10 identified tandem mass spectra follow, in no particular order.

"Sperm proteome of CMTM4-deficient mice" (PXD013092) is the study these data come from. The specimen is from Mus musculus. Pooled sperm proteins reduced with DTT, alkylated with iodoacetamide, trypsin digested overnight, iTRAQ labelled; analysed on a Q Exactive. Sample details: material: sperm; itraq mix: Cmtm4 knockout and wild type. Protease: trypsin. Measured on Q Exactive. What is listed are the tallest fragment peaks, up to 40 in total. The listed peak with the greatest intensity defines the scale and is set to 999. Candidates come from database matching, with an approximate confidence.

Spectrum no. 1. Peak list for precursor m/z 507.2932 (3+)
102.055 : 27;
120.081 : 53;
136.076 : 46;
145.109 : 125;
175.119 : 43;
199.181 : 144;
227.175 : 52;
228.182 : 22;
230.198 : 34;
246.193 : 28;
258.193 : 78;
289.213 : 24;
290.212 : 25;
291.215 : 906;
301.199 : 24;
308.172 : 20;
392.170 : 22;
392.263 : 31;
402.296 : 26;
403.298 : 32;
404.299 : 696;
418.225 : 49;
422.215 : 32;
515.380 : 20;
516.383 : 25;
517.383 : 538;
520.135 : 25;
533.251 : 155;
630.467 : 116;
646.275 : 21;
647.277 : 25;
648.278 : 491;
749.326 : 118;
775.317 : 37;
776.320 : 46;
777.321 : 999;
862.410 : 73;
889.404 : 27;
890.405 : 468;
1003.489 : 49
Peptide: [iTRAQ4plex]-IC[Carbamidomethyl]DDELILIK[iTRAQ4plex], high
Calculated monoisotopic mass: 1518.8571 Da
Identified fragments:
* 291.215 = y(1)
* 404.299 = y(2)
* 517.383 = y(3)
* 630.467 = y(4)
* 258.193 = b(1)
* 418.225 = b(2)
* 533.251 = b(3)
* 648.278 = b(4)
* 777.321 = b(5)
* 890.405 = b(6)
* 1003.489 = b(7)
* 230.198 = a(1)
* 749.326 = a(5)
* 862.410 = a(6)
* 199.181 = internal LI-CO
* 227.175 = internal LI
* 520.135 = internal C[Carbamidomethyl]DDE
* 102.055 = immonium E
* 145.109 = tag ion

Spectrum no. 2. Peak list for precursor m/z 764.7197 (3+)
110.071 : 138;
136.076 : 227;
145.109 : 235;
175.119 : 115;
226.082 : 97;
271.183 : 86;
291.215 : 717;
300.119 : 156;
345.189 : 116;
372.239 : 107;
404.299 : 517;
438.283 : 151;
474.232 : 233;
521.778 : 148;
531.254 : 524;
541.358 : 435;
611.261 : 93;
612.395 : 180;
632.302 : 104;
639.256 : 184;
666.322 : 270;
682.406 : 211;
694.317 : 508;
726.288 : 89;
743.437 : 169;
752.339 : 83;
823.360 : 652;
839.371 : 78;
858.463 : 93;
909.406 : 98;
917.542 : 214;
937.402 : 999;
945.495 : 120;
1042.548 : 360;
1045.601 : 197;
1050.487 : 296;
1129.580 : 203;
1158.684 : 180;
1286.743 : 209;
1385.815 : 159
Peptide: [iTRAQ4plex]-AEEGYENLLSPSDMAHIK[iTRAQ4plex], high
Calculated monoisotopic mass: 2291.1347 Da | Protein match: Alpha-2-macroglobulin receptor-associated protein (Lrpap1, P55302) | Position in protein: 199-216
Identified fragments:
* 291.215 = y(1)
* 404.299 = y(2)
* 541.358 = y(3)
* 271.183 = y(3)²⁺
* 612.395 = y(4)
* 743.437 = y(5)
* 858.463 = y(6)
* 945.495 = y(7)
* 1042.548 = y(8)
* 521.778 = y(8)²⁺
* 1129.580 = y(9)
* 345.189 = b(2)
* 474.232 = b(3)
* 531.254 = b(4)
* 694.317 = b(5)
* 823.360 = b(6)
* 937.402 = b(7)
* 1050.487 = b(8)
* 666.322 = a(5)
* 909.406 = a(7)
* 300.119 = internal PSD
* 639.256 = internal PSDMAH
* 110.071 = immonium H
* 136.076 = immonium Y
* 145.109 = tag ion

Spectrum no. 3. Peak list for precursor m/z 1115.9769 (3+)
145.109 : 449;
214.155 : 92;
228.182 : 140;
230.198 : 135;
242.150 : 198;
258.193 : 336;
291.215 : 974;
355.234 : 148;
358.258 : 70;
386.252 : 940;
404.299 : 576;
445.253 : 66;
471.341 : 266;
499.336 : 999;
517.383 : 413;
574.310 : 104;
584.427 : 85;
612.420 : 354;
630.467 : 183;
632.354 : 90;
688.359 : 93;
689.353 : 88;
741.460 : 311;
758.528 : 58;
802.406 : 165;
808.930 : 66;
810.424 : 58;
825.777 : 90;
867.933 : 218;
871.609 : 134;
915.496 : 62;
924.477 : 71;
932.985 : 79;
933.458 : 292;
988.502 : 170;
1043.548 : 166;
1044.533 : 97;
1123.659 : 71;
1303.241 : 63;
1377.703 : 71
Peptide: [iTRAQ4plex]-LQLLEPFDK[iTRAQ4plex]WDGK[iTRAQ4plex]DLEDLQILIK[iTRAQ4plex], high
Calculated monoisotopic mass: 3344.9083 Da | Protein match: Aconitate hydratase, mitochondrial (Aco2, Q99KI0) | Position in protein: 565-587
Identified fragments:
* 291.215 = y(1)
* 404.299 = y(2)
* 517.383 = y(3)
* 630.467 = y(4)
* 758.528 = y(5)
* 871.609 = y(6)
* 1123.659 = y(15)²⁺
* 1303.241 = y(18)²⁺
* 258.193 = b(1)
* 386.252 = b(2)
* 499.336 = b(3)
* 612.420 = b(4)
* 741.460 = b(5)
* 230.198 = a(1)
* 358.258 = a(2)
* 471.341 = a(3)
* 584.427 = a(4)
* 214.155 = internal QL-CO
* 242.150 = internal QL
* 355.234 = internal QLL
* 445.253 = internal DGK[iTRAQ4plex]
* 574.310 = internal DK[iTRAQ4plex]W
* 632.354 = internal PFDK[iTRAQ4plex]
* 933.458 = internal PFDK[iTRAQ4plex]WD
* 145.109 = tag ion

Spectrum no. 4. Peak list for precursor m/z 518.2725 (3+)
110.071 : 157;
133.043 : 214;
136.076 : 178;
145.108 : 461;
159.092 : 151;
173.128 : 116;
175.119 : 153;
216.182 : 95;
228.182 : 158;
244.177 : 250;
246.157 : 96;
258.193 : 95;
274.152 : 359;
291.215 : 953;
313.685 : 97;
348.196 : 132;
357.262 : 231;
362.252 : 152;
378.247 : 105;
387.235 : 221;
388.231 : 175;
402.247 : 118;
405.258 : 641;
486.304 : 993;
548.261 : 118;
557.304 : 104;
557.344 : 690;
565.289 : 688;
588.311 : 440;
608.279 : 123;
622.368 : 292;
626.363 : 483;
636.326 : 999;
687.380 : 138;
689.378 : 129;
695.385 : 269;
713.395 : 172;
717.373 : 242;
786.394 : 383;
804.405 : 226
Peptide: [iTRAQ4plex]-VLEAC[Carbamidomethyl]SIAC[Carbamidomethyl]NK[iTRAQ4plex], high
Calculated monoisotopic mass: 1551.7993 Da | Protein match: Serine hydroxymethyltransferase, cytosolic (Shmt1, P50431) | Position in protein: 370-380
Identified fragments:
* 291.215 = y(1)
* 405.258 = y(2)
* 565.289 = y(3)
* 636.326 = y(4)
* 244.177 = b(1)
* 357.262 = b(2)
* 486.304 = b(3)
* 557.344 = b(4)
* 717.373 = b(5)
* 804.405 = b(6)
* 388.231 = y(2)-NH3
* 548.261 = y(3)-NH3
* 786.394 = b(6)-H2O
* 216.182 = a(1)
* 689.378 = a(5)
* 133.043 = immonium C(cam)
* 145.108 = tag ion

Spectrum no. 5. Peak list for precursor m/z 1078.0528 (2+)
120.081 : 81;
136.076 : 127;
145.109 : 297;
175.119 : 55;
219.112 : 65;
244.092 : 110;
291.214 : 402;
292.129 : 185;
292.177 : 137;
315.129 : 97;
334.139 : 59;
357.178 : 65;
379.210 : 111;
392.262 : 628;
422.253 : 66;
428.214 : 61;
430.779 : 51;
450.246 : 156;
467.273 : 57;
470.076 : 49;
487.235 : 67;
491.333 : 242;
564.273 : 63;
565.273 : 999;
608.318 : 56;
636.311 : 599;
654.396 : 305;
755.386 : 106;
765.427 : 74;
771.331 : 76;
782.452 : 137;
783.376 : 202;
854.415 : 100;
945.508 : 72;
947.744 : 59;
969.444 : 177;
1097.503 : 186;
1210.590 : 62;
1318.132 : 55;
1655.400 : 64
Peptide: [iTRAQ4plex]-FSADAFADQLYQYVTK[iTRAQ4plex], high
Calculated monoisotopic mass: 2154.0877 Da | Protein match: Alpha-1,3/1,6-mannosyltransferase ALG2 (Alg2, Q9DBE8) | Position in protein: 398-413
Identified fragments:
* 291.214 = y(1)
* 392.262 = y(2)
* 491.333 = y(3)
* 654.396 = y(4)
* 782.452 = y(5)
* 945.508 = y(6)
* 292.177 = b(1)
* 379.210 = b(2)
* 450.246 = b(3)
* 565.273 = b(4)
* 636.311 = b(5)
* 783.376 = b(6)
* 854.415 = b(7)
* 969.444 = b(8)
* 1097.503 = b(9)
* 1210.590 = b(10)
* 765.427 = y(5)-NH3
* 422.253 = a(3)
* 608.318 = a(5)
* 755.386 = a(6)
* 219.112 = internal AF
* 244.092 = internal DQ
* 292.129 = internal YQ
* 315.129 = internal ADQ
* 334.139 = internal DAF
* 357.178 = internal DQL
* 428.214 = internal ADQL
* 120.081 = immonium F
* 136.076 = immonium Y
* 145.109 = tag ion

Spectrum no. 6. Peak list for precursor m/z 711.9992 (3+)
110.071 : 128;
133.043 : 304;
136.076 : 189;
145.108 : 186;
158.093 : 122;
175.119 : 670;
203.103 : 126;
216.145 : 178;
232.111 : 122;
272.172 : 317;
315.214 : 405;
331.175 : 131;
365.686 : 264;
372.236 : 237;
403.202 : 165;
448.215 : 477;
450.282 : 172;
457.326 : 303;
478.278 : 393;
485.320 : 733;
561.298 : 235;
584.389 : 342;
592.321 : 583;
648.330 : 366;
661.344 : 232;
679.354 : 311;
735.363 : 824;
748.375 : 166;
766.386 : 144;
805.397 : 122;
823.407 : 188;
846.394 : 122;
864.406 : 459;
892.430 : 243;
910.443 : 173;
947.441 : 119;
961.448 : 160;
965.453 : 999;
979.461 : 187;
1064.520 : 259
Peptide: [iTRAQ4plex]-AVYNSSGSC[Carbamidomethyl]VTESSLGSER, high
Calculated monoisotopic mass: 2132.9766 Da | Protein match: Epididymal-specific lipocalin-8 (Lcn8, Q924P3) | Position in protein: 71-89
Identified fragments:
* 175.119 = y(1)
* 448.215 = y(4)
* 561.298 = y(5)
* 648.330 = y(6)
* 735.363 = y(7)
* 864.406 = y(8)
* 965.453 = y(9)
* 1064.520 = y(10)
* 216.145 = b(1)
* 315.214 = b(2)
* 478.278 = b(3)
* 592.321 = b(4)
* 679.354 = b(5)
* 766.386 = b(6)
* 823.407 = b(7)
* 910.443 = b(8)
* 158.093 = y(1)-NH3
* 846.394 = y(8)-H2O
* 947.441 = y(9)-H2O
* 661.344 = b(5)-H2O
* 748.375 = b(6)-H2O
* 805.397 = b(7)-H2O
* 892.430 = b(8)-H2O
* 450.282 = a(3)
* 133.043 = immonium C(cam)
* 136.076 = immonium Y
* 145.108 = tag ion

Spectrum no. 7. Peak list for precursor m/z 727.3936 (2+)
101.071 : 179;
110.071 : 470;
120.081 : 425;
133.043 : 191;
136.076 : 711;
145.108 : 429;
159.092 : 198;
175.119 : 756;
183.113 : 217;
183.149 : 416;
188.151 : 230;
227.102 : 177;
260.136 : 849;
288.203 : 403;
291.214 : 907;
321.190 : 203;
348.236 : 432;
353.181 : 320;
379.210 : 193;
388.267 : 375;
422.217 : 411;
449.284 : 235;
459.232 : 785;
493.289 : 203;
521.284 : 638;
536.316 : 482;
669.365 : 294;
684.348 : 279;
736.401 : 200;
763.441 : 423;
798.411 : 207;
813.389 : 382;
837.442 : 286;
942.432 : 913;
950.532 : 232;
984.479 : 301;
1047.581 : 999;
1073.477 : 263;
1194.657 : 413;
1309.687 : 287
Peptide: [iTRAQ4plex]-DFPLTGYVELR, high
Calculated monoisotopic mass: 1452.7735 Da | Protein match: NADH dehydrogenase [ubiquinone] iron-sulfur protein 3, mitochondrial (Ndufs3, Q9DCT2) | Position in protein: 200-210
Identified fragments:
* 175.119 = y(1)
* 288.203 = y(2)
* 736.401 = y(6)
* 837.442 = y(7)
* 950.532 = y(8)
* 1047.581 = y(9)
* 1194.657 = y(10)
* 260.136 = b(1)
* 379.210 = a(2)
* 120.081 = immonium F
* 136.076 = immonium Y
* 145.108 = tag ion

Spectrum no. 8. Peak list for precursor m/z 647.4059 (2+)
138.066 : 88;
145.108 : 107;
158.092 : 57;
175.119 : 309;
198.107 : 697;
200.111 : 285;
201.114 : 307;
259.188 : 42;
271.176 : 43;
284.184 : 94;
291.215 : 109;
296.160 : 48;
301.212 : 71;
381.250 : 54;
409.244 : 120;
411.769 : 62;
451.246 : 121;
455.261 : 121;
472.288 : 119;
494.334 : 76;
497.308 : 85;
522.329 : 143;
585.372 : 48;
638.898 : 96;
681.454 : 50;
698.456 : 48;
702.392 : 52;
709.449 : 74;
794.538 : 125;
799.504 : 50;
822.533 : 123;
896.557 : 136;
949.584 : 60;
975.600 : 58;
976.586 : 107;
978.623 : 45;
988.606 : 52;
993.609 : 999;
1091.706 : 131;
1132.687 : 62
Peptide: [iTRAQ4plex]-RPPTILPSLR, high
Calculated monoisotopic mass: 1292.8050 Da | Protein match: Tektin-5 (Tekt5, G5E8A8) | Position in protein: 74-83
Identified fragments:
* 175.119 = y(1)
* 472.288 = y(4)
* 585.372 = y(5)
* 698.456 = y(6)
* 799.504 = y(7)
* 896.557 = y(8)
* 993.609 = y(9)
* 497.308 = y(9)²⁺
* 301.212 = b(1)
* 709.449 = b(5)
* 822.533 = b(6)
* 411.769 = b(6)²⁺
* 158.092 = y(1)-NH3
* 271.176 = y(2)-NH3
* 455.261 = y(4)-NH3
* 284.184 = y(5)-H2O²⁺
* 975.600 = y(9)-H2O
* 976.586 = y(9)-NH3
* 988.606 = b(8)-H2O
* 681.454 = a(5)
* 794.538 = a(6)
* 638.898 = parent-NH3²⁺
* 296.160 = internal PPT
* 409.244 = internal PPTI
* 522.329 = internal PPTIL
* 145.108 = tag ion

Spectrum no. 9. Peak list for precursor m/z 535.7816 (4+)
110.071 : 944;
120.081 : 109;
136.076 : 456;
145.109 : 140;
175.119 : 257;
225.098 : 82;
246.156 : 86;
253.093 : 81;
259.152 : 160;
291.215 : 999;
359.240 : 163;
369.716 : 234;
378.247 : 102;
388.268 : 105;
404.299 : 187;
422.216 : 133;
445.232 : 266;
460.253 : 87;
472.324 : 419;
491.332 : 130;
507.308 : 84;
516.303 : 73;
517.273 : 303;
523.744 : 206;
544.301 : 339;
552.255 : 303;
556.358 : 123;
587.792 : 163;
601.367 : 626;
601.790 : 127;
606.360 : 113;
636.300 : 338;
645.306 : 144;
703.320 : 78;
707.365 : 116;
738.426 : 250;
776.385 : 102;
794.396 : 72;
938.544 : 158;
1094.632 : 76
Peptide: [iTRAQ4plex]-NWVYSHDGVSLHELLAR, high
Calculated monoisotopic mass: 2139.0983 Da | Protein match: Frataxin, mitochondrial (Fxn, O35943) | Position in protein: 169-185
Identified fragments:
* 175.119 = y(1)
* 246.156 = y(2)
* 359.240 = y(3)
* 472.324 = y(4)
* 601.367 = y(5)
* 738.426 = y(6)
* 369.716 = y(6)²⁺
* 938.544 = y(8)
* 1094.632 = y(10)
* 259.152 = b(1)
* 445.232 = b(2)
* 544.301 = b(3)
* 707.365 = b(4)
* 794.396 = b(5)
* 523.744 = b(7)²⁺
* 552.255 = b(8)²⁺
* 601.790 = b(9)²⁺
* 645.306 = b(10)²⁺
* 776.385 = b(5)-H2O
* 636.300 = b(10)-H2O²⁺
* 516.303 = a(3)
* 225.098 = internal SH
* 253.093 = internal HD
* 110.071 = immonium H
* 136.076 = immonium Y
* 145.109 = tag ion

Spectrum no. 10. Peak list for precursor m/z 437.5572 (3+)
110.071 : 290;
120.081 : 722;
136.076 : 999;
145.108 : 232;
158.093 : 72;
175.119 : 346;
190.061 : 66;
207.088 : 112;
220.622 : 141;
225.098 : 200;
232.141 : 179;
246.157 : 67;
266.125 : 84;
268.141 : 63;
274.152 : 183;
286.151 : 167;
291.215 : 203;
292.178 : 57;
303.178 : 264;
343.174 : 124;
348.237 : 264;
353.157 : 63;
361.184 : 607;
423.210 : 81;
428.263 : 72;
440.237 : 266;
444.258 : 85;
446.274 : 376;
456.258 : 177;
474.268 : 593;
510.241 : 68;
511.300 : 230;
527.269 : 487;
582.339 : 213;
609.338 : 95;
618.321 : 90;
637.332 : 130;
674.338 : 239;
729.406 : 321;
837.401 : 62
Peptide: [iTRAQ4plex]-ESIYFSHQR, high
Calculated monoisotopic mass: 1309.6537 Da | Protein match: EF-hand domain-containing family member B (Efhb, Q8CDU5) | Position in protein: 374-382
Identified fragments:
* 175.119 = y(1)
* 303.178 = y(2)
* 440.237 = y(3)
* 220.622 = y(3)²⁺
* 527.269 = y(4)
* 674.338 = y(5)
* 837.401 = y(6)
* 274.152 = b(1)
* 361.184 = b(2)
* 474.268 = b(3)
* 637.332 = b(4)
* 158.093 = y(1)-NH3
* 286.151 = y(2)-NH3
* 423.210 = y(3)-NH3
* 510.241 = y(4)-NH3
* 343.174 = b(2)-H2O
* 456.258 = b(3)-H2O
* 246.157 = a(1)
* 446.274 = a(3)
* 609.338 = a(4)
* 207.088 = internal SH-H2O
* 225.098 = internal SH
* 266.125 = internal HQ
* 353.157 = internal SHQ
* 110.071 = immonium H
* 120.081 = immonium F
* 136.076 = immonium Y
* 145.108 = tag ion